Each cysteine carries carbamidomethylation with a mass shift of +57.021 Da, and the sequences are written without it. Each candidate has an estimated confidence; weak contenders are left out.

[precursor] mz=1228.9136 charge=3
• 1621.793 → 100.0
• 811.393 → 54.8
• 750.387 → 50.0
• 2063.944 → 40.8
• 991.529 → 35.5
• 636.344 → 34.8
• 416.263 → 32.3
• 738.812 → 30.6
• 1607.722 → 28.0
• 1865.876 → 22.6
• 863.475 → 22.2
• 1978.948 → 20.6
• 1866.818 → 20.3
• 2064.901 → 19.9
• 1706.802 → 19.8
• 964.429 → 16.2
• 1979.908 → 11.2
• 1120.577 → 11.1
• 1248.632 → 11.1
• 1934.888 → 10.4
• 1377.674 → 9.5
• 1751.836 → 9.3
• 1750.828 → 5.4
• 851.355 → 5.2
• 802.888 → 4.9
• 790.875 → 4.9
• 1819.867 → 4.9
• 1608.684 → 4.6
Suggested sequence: VCGYAHYIAEADSGLVLDEPFEQEQLNGYLQR [90%]
PTMs: only the fixed ones
Explained intensity: 91%
Backbone bonds with an ion: 15 of 31
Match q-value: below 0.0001
Protein's organism: Pseudomonas putida
Order taken from the database: V1-Y7, A9-L15, P20-F21, G28-Y29, L30-R32
Matched peaks:
• 1621.793 → 100.0 = y_13
• 811.393 → 54.8 = y_13(2+)
• 750.387 → 50.0 = y_6
• 2063.944 → 40.8 = b_19
• 991.529 → 35.5 = y_8
• 636.344 → 34.8 = y_5
• 416.263 → 32.3 = y_3
• 738.812 → 30.6 = b_14-18(2+)
• 1607.722 → 28.0 = b_15
• 1865.876 → 22.6 = y_15
• 863.475 → 22.2 = y_7
• 1978.948 → 20.6 = y_16
• 1866.818 → 20.3 = n/a
• 2064.901 → 19.9 = n/a
• 1706.802 → 19.8 = b_16
• 964.429 → 16.2 = b_8
• 1979.908 → 11.2 = n/a
• 1120.577 → 11.1 = y_9
• 1248.632 → 11.1 = y_10
• 1934.888 → 10.4 = b_18
• 1377.674 → 9.5 = y_11
• 1751.836 → 9.3 = y_14 13C
• 1750.828 → 5.4 = y_14
• 851.355 → 5.2 = b_7
• 802.888 → 4.9 = y_13-17(2+)
• 790.875 → 4.9 = n/a
• 1819.867 → 4.9 = b_17
• 1608.684 → 4.6 = n/a

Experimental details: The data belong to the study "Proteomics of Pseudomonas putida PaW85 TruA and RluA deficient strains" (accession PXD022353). The material is from Pseudomonas putida KT2440. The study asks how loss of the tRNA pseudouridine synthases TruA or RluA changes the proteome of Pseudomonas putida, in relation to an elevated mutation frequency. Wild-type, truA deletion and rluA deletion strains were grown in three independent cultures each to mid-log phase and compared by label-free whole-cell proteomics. Cleavage enzyme: trypsin. These spectra were measured on LTQ Orbitrap XL.